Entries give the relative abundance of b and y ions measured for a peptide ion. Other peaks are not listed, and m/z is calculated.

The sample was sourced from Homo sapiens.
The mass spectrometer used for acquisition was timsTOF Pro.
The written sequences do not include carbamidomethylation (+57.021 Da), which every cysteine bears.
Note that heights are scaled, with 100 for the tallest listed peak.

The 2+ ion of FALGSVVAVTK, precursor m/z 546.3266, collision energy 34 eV
219.1128 100 b(2)
347.2289 71 y(3)
418.2660 89 y(4)
517.3344 26 y(5)
616.4028 93 y(6)
703.4349 41 y(7)
760.4564 74 y(8)
873.5404 82 y(9)
944.5775 83 y(10)

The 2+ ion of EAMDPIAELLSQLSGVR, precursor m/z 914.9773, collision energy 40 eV
331.2088 23 y(3)
332.1275 13 b(3)
418.2408 40 y(4)
447.1544 33 b(4)
531.3250 25 y(5)
544.2072 27 b(5)
657.2913 38 b(6)
659.3835 15 y(6)
728.3284 85 b(7)
746.4155 100 y(7)
857.3710 18 b(8)
859.4996 53 y(8)
970.4550 3 b(9)
972.5837 84 y(9)
1083.5391 14 b(10)
1101.6262 40 y(10)
1170.5710 7 b(11)
1172.6633 45 y(11)
1285.7474 19 y(12)
1298.6296 14 b(12)
1382.8002 42 y(13)
1411.7137 20 b(13)
1497.8271 12 y(14)

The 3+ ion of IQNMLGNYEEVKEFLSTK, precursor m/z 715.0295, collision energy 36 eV
335.1925 57 y(3)
356.1928 13 b(3)
595.3450 6 y(5)
605.3217 33 y(10)++
686.8534 61 y(11)++
852.4825 38 y(7)
894.4478 64 y(15)++
951.4693 88 y(16)++
951.5510 45 y(8)
1015.4986 100 y(17)++

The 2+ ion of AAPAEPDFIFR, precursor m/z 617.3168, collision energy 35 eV
311.1714 35 b(4)
322.1874 40 y(2)
435.2714 46 y(3)
582.3398 59 y(4)
697.3668 72 y(5)
794.4196 100 y(6)
923.4622 20 y(7)
994.4993 38 y(8)
1091.5520 62 y(9)

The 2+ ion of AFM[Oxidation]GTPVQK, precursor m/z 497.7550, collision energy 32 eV
374.2398 49 y(3)
471.2926 100 y(4)
629.3617 26 y(6)
776.3971 77 y(7)
923.4655 35 y(8)

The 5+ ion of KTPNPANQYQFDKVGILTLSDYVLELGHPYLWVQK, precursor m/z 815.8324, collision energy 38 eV
305.1714 100 b(6)++
374.2398 40 y(3)
426.2221 90 b(8)++
441.2456 38 b(4)
560.3191 39 y(4)
609.3355 28 b(6)
673.4032 41 y(5)
685.3668 48 y(11)++
723.3784 47 b(7)
741.9088 76 y(12)++
791.4431 89 y(13)++
816.4125 22 b(14)++
844.9232 28 b(15)++
851.4370 45 b(8)
872.9747 54 y(14)++
901.4652 60 b(16)++
933.5193 58 y(7)
958.0073 46 b(17)++
974.0042 27 y(16)++
1008.5311 63 b(18)++
1014.5003 41 b(9)
1030.5463 69 y(17)++
1065.0731 63 b(19)++
1070.5781 22 y(8)
1081.0701 42 y(18)++
1137.6121 47 y(19)++
1142.5590 6 b(10)
1166.1027 48 b(21)++
1240.6837 29 y(10)
1289.6273 52 b(11)
1404.6543 27 b(12)
1482.8103 48 y(12)

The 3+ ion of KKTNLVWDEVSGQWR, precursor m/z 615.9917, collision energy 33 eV
472.2878 3 b(4)
489.2568 19 y(3)
493.2769 39 b(8)++
546.2783 22 y(4)
585.3719 16 b(5)
633.3104 100 y(5)
684.4403 20 b(6)
732.3787 30 y(6)
861.4213 19 y(7)
870.5196 20 b(7)
976.4483 24 y(8)
1114.5891 10 b(9)
1213.6576 10 b(10)

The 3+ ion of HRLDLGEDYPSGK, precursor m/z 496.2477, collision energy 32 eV
261.6428 38 b(4)++
291.1663 32 y(3)
294.1673 21 b(2)
346.6956 20 b(6)++
388.2191 100 y(4)
407.2514 14 b(3)
411.2169 35 b(7)++
468.7303 51 b(8)++
522.2783 25 b(4)
550.2620 26 b(9)++
551.2824 35 y(5)
598.7884 21 b(10)++
635.3624 18 b(5)
666.3093 12 y(6)
692.3839 26 b(6)
795.3519 20 y(7)
821.4265 28 b(7)
852.3734 6 y(8)
936.4534 15 b(8)
965.4575 21 y(9)
1099.5167 5 b(9)

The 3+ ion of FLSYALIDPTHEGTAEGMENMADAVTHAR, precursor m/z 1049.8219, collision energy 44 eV
543.2615 100 y(10)++
582.2922 50 b(5)
654.3682 39 y(6)
695.3763 51 b(6)
769.3951 38 y(7)
801.8536 51 y(15)++
808.4603 6 b(7)
840.4323 29 y(8)
1085.5156 22 y(10)
1112.9891 68 y(21)++
1170.5026 68 y(22)++
1227.0447 76 y(23)++
1500.6949 6 y(28)++

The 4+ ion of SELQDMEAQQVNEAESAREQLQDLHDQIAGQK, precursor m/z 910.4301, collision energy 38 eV
138.0893 6 y(2)++
330.1660 33 b(3)
458.2245 63 b(4)
505.2749 45 y(9)++
573.2515 100 b(5)
704.2920 63 b(6)
904.3717 38 b(8)
1033.5167 53 y(18)++
1069.0353 50 y(19)++

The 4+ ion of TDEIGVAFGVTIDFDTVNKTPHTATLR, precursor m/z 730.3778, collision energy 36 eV
346.1245 60 b(3)
398.2272 22 y(7)++
795.4471 34 y(7)
800.9257 66 y(14)++
858.4392 100 y(15)++
896.4949 37 y(8)
914.9813 40 y(16)++
965.5051 50 y(17)++
1024.5898 35 y(9)
1117.0842 54 y(20)++
1152.6028 13 y(21)++

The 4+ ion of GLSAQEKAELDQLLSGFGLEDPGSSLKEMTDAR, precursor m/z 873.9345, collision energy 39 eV
462.2307 26 y(4)
571.7880 42 b(11)++
593.2712 21 y(5)
635.8173 36 b(12)++
646.3192 51 y(12)++
692.3594 43 b(13)++
714.3781 39 b(7)
748.9014 44 b(14)++
768.3539 58 y(14)++
785.4152 13 b(8)
792.4174 12 b(15)++
824.8960 40 y(15)++
853.4067 100 y(16)++
926.9409 35 y(17)++
955.4517 36 y(18)++
998.9677 68 y(19)++
1044.0364 21 b(20)++
1055.5096 45 y(20)++
1112.0518 54 y(21)++
1142.5688 27 b(11)
1194.5784 46 y(11)

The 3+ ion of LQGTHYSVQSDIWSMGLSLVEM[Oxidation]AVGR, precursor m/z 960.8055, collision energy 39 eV
299.1714 44 b(3)
537.2780 16 b(5)
549.2814 24 y(5)
608.7833 75 b(11)++
665.3253 53 b(12)++
678.3239 48 y(6)
776.3865 79 y(14)++
777.3923 37 y(7)
801.8810 90 b(14)++
886.4418 53 b(8)
890.4764 29 y(8)
895.9120 51 b(16)++
977.5084 17 y(9)
995.9700 100 b(18)++
1090.5925 69 y(10)
1147.6140 36 y(11)
1166.5675 32 b(21)++
1240.0852 60 b(22)++

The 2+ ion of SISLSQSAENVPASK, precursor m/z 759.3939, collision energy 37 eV
288.1554 64 b(3)
401.2395 52 b(4)
402.2347 67 y(4)
488.2715 100 b(5)
501.3031 22 y(5)
615.3461 71 y(6)
616.3301 49 b(6)
703.3621 46 b(7)
744.3887 39 y(7)
815.4258 95 y(8)
902.4578 37 y(9)
903.4418 37 b(9)
1017.4847 51 b(10)
1030.5164 29 y(10)
1116.5531 37 b(11)
1117.5483 12 y(11)
1230.6324 49 y(12)
1317.6644 24 y(13)